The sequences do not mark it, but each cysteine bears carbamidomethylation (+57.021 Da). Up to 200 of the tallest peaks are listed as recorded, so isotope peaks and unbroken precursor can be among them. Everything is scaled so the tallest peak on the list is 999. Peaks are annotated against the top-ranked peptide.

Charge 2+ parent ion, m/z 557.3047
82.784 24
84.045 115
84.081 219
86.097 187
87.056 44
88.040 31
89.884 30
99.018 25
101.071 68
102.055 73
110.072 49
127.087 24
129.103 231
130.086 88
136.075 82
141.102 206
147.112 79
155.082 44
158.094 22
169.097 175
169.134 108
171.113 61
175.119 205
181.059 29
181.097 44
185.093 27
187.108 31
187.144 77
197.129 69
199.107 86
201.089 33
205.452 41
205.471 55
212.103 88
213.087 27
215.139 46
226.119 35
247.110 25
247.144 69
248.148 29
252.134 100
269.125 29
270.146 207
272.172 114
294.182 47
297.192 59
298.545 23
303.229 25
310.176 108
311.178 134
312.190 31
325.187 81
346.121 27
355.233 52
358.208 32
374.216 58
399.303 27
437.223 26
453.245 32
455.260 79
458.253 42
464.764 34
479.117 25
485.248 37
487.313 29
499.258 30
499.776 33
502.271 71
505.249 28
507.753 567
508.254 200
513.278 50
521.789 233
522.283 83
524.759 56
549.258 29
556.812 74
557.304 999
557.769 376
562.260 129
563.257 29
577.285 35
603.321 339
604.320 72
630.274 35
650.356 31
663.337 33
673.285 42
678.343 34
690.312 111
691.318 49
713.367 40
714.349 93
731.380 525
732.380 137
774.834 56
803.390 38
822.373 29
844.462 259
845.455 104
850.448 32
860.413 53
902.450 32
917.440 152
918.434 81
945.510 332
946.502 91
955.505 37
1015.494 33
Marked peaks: y1 +R at 175.119, y3 +AQ at 374.216, y4 +Q at 502.271, y5 +T at 603.321, y6 +Q at 731.380, y7 +I at 844.462, y8 +T at 945.510, y9^2 +P at 521.789, b2 +AP at 169.097, b3 +T at 270.146, y1-NH3 at 158.094, y4-NH3 at 485.248, y6-H2O at 713.367, y6-NH3 at 714.349, y9-NH3^2 at 513.278, b3-H2O at 252.134, a2 at 141.102, precursor^2 at 557.304, int(PTI-H2O) at 294.182, int(PTI) at 312.190, immonium Q-NH3 at 84.045, immonium L/I at 86.097, immonium Q at 101.071, y5 M+1 at 604.320, y6 M+1 at 732.380
Peptide matches:
1) APTIQTQAQR	0.99
Modified residues: none | Chemical formula: C46H80N16O16 | Theoretical neutral mass: 1112.5938 Da | Precursor mass error: +0.9 ppm | Intensity explained: 45% | Bonds covered: 8 of 9 | Protein: RNA polymerase II-associated factor 1 homolog (PAF1, Q8N7H5) | Location: 2-11 | Measured neutral mass: 1112.595 Da

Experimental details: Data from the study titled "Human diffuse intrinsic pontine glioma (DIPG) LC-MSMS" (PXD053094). Sample species: Homo sapiens. Sample conditions: material: anti-Flag immunoprecipitate from whole-cell lysate; extract: Flag affinity pull-down, SDS-PAGE gel bands. The digesting enzyme was trypsin. Measured on Q Exactive HF (HCD).